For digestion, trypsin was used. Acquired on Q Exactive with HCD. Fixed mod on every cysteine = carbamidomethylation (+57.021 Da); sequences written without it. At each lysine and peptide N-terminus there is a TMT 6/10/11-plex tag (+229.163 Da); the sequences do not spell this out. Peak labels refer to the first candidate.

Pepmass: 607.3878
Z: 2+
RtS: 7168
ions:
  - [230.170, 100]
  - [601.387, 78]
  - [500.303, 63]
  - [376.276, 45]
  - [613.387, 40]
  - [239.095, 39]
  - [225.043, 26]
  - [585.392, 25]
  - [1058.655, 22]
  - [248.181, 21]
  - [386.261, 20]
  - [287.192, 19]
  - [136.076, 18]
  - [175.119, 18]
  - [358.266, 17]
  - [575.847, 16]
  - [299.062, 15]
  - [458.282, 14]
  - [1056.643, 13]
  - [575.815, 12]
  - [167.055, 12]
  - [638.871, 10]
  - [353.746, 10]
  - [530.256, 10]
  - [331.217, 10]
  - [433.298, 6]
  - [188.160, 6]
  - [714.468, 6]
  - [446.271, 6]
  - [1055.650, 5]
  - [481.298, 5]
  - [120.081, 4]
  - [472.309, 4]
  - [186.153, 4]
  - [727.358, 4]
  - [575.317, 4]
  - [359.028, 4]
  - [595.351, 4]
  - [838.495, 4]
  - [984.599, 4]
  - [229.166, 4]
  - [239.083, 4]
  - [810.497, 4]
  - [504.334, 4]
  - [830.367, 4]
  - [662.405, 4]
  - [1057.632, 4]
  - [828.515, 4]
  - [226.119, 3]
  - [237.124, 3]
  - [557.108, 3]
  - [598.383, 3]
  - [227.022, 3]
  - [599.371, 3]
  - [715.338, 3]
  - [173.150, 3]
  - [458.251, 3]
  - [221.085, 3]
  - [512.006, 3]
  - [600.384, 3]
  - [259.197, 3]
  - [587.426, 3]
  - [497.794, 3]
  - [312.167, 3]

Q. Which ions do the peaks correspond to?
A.
376.276	y1 +K
504.334	y2 +Q
601.387	y3 +P
714.468	y4 +L
828.515	y5 +N
287.192	b1 +G
386.261	b2 +V
500.303	b3 +N
613.387	b4 +L
838.495	b6 +PQ
259.197	a1
358.266	a2
472.309	a3
585.392	a4
598.383	parent-H2O²⁺
230.170	tag ion

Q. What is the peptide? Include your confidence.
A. GVNLPQK, 99%

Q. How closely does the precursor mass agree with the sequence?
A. The expected m/z is 607.3871, making the error +1.2 ppm.

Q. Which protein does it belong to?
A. Phosphoglycerate kinase 1 (PGK1, P00558), residues 178 to 184.

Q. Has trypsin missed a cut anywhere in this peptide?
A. Zero missed sites.